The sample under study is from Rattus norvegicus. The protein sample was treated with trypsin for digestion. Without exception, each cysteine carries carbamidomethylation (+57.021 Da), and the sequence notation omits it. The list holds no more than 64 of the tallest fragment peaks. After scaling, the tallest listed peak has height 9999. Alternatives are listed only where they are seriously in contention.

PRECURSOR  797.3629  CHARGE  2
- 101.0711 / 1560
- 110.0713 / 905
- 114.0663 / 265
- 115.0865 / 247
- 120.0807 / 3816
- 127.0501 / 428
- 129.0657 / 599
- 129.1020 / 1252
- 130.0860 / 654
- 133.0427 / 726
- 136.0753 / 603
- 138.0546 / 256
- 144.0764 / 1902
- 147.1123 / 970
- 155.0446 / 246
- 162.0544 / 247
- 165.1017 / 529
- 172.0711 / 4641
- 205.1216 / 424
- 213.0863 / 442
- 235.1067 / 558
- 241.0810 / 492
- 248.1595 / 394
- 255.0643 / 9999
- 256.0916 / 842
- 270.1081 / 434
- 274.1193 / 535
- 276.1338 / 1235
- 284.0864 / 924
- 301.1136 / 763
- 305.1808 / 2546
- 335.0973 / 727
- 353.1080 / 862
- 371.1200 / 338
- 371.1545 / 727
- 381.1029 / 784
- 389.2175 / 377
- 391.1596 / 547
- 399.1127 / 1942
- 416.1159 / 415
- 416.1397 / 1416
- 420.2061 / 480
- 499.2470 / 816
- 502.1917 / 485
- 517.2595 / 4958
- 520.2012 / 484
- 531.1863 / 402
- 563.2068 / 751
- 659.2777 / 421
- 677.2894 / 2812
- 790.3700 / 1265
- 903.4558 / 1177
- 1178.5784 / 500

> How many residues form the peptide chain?
13 residues long.

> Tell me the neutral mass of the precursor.
Applying (m/z − 1.00728) × 2 yields 1592.711 Da.

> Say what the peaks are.
y1 147.1123, y2 248.1595, y3 305.1808, y4 420.2061, y5 517.2595, y6 677.2894, y7 790.3700, y8 903.4558, y10 1178.5784, b1 172.0711, b2 301.1136, b3 416.1397, b4 563.2068, y1-H2O 129.1020, y1-NH3 130.0860, y5-H2O 499.2470, y6-H2O 659.2777, b2-NH3 284.0864, b3-NH3 399.1127, a1 144.0764, int PD 213.0863, int PDG 270.1081, int LC 274.1193, int FQ 276.1338, int PDGT 371.1545, int FQL 389.2175, int DFQ 391.1596, int EDFQ 520.2012, imm(Q) 101.0711, imm(F) 120.0807, imm(C(cam)) 133.0427

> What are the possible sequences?
[+43.0058]-QEDFQLLCPDGTK, probability 90%

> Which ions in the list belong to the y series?
y1, y2, y3, y4, y5, y6, y7, y8 and y10.

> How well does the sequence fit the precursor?
Calculation gives m/z 797.3643, hence an error of -1.8 ppm.

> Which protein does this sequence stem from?
Serotransferrin (Tf, P12346), residues 575 to 587; the same sequence is also encoded elsewhere (other genes: 1).

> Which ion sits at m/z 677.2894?
m/z 677.2894 is assigned as y6, that is, the last 6 residues (CPDGTK), charge 1+.